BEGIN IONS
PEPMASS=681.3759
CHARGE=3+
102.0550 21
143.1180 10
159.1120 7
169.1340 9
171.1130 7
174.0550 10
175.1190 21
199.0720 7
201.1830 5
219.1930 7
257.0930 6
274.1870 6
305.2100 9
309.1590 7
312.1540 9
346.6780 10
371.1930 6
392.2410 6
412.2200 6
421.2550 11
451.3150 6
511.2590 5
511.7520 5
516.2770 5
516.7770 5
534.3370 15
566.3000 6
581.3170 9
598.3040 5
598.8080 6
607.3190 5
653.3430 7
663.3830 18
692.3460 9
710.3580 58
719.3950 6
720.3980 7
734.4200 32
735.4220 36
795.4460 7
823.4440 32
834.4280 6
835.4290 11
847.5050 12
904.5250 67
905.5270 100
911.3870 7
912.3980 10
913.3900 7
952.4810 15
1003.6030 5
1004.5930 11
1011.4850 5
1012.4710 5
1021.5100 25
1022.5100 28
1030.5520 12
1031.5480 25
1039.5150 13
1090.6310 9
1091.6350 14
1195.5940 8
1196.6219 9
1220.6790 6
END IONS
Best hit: (itraq8)-SSSSGLESVGLAEIFVR - very strong
Mods: an iTRAQ 8-plex tag on the N-terminus
Theoretical neutral mass: 2041.0998 Da
Error: +3.0 ppm
Explained intensity: 53%
Backbone bonds with an ion: 15 of 16
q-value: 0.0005
Protein match: Biotin carboxylase (ACC2, B7GEB5)
Organism: Phaeodactylum tricornutum
Precursor neutral mass: 2041.106 Da
Residues whose order the peaks leave open: none
Annotation:
* 175.1190 = y1
* 274.1870 = y2
* 421.2550 = y3
* 534.3370 = y4
* 663.3830 = y5
* 734.4200 = y6
* 847.5050 = y7
* 904.5250 = y8
* 1003.6030 = y9
* 1090.6310 = y10
* 392.2410 = b1
* 566.3000 = b3
* 653.3430 = b4
* 710.3580 = b5
* 823.4440 = b6
* 952.4810 = b7
* 1039.5150 = b8
* 1195.5940 = b10
* 692.3460 = b5-18
* 1021.5100 = b8-18
* 795.4460 = a6
* 143.1180 = int(GL-28)
* 171.1130 = int(GL)
* 371.1930 = int(GLAE)
* 102.0550 = E immonium
* 305.2100 = intact tag
* 1022.5100 = b8-18 13C

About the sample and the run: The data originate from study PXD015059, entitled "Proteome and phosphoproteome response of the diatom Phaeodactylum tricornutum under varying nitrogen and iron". The sample comes from Phaeodactylum tricornutum. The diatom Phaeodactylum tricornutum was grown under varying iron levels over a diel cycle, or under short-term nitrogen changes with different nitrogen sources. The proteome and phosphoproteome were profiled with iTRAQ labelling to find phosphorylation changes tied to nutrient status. Sample details: material: cells. The protease here was trypsin. The spectra were recorded on LTQ Orbitrap Velos.